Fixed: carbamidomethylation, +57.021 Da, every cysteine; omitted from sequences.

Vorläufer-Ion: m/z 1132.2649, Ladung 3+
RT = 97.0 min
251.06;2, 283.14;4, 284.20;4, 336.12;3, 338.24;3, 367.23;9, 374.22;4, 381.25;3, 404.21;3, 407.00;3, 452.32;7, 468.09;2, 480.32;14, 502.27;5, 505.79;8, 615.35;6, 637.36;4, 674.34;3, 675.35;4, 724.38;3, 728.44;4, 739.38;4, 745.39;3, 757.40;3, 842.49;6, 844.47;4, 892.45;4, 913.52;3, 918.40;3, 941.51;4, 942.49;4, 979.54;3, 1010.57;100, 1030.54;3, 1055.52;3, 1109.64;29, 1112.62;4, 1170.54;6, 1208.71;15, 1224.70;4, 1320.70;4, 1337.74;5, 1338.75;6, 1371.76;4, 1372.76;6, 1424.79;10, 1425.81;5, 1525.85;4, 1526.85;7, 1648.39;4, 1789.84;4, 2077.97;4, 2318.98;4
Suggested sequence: LGIPVPAFSSALAFYDGYTSEVVPANLLQAQR (99%)
Modifications: none
Chemical formula: C157H240N38O46
Monoisotopic mass: 3393.7609 Da
Mass error: +3.5 ppm
Share of listed intensity explained: 72%
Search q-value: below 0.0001
Precursor neutral mass: 3393.773 Da
Residues the ladder does not order: L1-I3, P6-A13, Y15-Y18, A30-R32
Assignments:
251.06;2 none, 283.14;4 internal PAN, 284.20;4 b3, 336.12;3 internal YDG, 338.24;3 none, 367.23;9 internal GIPV, 374.22;4 y3, 381.25;3 b4, 404.21;3 none, 407.00;3 none, 452.32;7 a5, 468.09;2 none, 480.32;14 b5, 502.27;5 y4, 505.79;8 y9++, 615.35;6 y5, 637.36;4 none, 674.34;3 none, 675.35;4 none, 724.38;3 none, 728.44;4 y6, 739.38;4 none, 745.39;3 none, 757.40;3 none, 842.49;6 y7, 844.47;4 none, 892.45;4 none, 913.52;3 y8, 918.40;3 none, 941.51;4 none, 942.49;4 none, 979.54;3 none, 1010.57;100 y9, 1030.54;3 none, 1055.52;3 none, 1109.64;29 y10, 1112.62;4 none, 1170.54;6 none, 1208.71;15 y11, 1224.70;4 b13, 1320.70;4 none, 1337.74;5 y12, 1338.75;6 y12 iso1, 1371.76;4 b14, 1372.76;6 none, 1424.79;10 y13, 1425.81;5 none, 1525.85;4 y14, 1526.85;7 y14 iso1, 1648.39;4 none, 1789.84;4 none, 2077.97;4 none, 2318.98;4 none

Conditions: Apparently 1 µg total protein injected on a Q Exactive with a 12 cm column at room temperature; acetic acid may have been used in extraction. The digesting enzyme was trypsin. The peptide ions were fragmented by HCD.